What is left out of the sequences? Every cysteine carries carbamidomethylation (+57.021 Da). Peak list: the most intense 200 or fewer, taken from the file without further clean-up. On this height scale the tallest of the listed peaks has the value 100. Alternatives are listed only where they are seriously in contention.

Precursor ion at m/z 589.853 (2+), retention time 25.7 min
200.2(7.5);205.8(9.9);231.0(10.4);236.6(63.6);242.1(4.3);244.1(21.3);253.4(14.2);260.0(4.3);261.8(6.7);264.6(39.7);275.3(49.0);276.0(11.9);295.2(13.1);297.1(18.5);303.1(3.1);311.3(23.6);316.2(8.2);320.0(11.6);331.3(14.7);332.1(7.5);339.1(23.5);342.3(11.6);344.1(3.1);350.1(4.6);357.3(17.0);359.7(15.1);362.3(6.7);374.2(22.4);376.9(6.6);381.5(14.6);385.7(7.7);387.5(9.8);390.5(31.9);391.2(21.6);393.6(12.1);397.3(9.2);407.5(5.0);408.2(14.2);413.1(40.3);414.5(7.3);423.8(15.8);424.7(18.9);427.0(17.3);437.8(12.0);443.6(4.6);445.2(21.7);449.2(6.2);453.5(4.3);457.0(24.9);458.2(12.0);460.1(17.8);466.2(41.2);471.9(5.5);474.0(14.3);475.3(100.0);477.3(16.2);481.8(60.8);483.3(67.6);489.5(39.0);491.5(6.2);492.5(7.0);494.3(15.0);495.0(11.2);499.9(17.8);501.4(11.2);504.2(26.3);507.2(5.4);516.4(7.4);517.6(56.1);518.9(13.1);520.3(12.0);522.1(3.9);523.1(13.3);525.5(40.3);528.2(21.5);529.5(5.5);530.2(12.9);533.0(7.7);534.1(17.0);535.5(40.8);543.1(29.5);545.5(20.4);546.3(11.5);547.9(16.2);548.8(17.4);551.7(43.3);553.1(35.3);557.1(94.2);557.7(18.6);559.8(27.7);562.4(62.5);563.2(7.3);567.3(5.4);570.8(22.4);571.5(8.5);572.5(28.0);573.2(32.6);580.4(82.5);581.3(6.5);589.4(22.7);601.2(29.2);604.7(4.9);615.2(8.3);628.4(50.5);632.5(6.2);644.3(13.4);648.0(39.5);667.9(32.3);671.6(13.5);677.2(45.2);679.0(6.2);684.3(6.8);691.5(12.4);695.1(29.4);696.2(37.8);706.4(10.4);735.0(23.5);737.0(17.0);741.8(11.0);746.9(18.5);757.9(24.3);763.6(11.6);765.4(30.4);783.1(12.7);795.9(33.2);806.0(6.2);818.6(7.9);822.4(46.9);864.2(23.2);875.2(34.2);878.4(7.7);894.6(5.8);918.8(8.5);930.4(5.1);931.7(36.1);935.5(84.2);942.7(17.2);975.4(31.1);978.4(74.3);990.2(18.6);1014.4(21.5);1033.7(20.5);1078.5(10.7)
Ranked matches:
  SINVHASLLPK (99%)
Modified residues: none; Chemical formula: C53H91N15O15; Bonds covered: 6 of 10
Labelled peaks: 244.1 (y2), 357.3 (y3), 557.1 (y5), 628.4 (y6), 765.4 (y7), 978.4 (y9), 822.4 (b8), 935.5 (b9), 339.1 (y3-18), 297.1 (b3-18), 534.1 (b5-17)

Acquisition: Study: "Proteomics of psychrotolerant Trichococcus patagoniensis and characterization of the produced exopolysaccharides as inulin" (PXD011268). This sample is of Trichococcus patagoniensis origin. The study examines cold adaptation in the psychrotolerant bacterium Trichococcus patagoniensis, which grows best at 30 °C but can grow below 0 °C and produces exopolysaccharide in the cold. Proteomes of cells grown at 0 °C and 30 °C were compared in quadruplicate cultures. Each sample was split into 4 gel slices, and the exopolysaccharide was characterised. Protease for the digest: trypsin. Fragmentation was carried out by CID, with LTQ Orbitrap as the instrument. Fragments were measured at unit resolution, so match them within 0.5 m/z.